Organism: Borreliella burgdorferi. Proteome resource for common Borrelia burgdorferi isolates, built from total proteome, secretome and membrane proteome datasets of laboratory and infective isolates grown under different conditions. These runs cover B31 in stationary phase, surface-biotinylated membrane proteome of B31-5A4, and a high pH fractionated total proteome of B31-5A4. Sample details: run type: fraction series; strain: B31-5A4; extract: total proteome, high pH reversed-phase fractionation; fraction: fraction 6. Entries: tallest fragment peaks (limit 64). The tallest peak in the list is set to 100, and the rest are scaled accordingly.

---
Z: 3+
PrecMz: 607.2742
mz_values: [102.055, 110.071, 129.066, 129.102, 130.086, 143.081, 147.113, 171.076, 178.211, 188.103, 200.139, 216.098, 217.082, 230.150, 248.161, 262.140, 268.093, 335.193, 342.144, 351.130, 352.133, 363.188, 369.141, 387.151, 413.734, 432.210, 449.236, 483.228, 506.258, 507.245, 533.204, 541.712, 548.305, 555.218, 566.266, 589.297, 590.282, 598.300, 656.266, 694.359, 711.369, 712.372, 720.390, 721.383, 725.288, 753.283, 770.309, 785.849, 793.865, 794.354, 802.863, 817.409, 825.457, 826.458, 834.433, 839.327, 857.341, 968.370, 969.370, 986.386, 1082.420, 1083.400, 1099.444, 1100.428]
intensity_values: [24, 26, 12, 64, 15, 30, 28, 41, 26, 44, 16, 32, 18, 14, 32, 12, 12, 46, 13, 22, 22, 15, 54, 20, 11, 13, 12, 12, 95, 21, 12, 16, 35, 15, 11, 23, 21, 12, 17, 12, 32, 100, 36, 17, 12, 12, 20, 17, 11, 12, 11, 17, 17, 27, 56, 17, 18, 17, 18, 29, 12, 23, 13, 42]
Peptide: NTSN[+0.9840]HTNSENLTGNSTK (0.70); else N[+0.9840]TSNHTNSENLTGNSTK (0.25)
The peaks do not settle the modification site.
Neutral mass: 1818.801 Da
Peak identities for the leading candidate: 506.26 [y5]; 129.10 [y1-H2O]; 834.43 [y8]; 335.19 [y3]; 188.10 [a2]; 1100.43 [b10]; 720.39 [y7]; 216.10 [b2]; 248.16 [y2]; 986.39 [b9]; 147.11 [y1]; 110.07 [immonium H]; 102.06 [immonium E]; 1083.40 [b10-NH3]; 589.30 [y6-H2O]; 590.28 [y6-NH3]; 770.31 [b7]; 217.08 [int SE]; 857.34 [b8]; 969.37 [b9-H2O iso1]; 839.33 [b8-H2O]; 817.41 [y8-NH3]; 721.38 [y7 iso1]; 656.27 [b6]; 968.37 [b9-H2O]; 541.71 [b10-H2O^2]; 130.09 [y1-NH3]; 555.22 [b5]; 230.15 [y2-H2O]; 432.21 [y4-NH3]; 753.28 [b7-NH3]; 449.24 [y4]; 794.35 [y15-NH3^2]; 1082.42 [b10-H2O]; 802.86 [y15^2]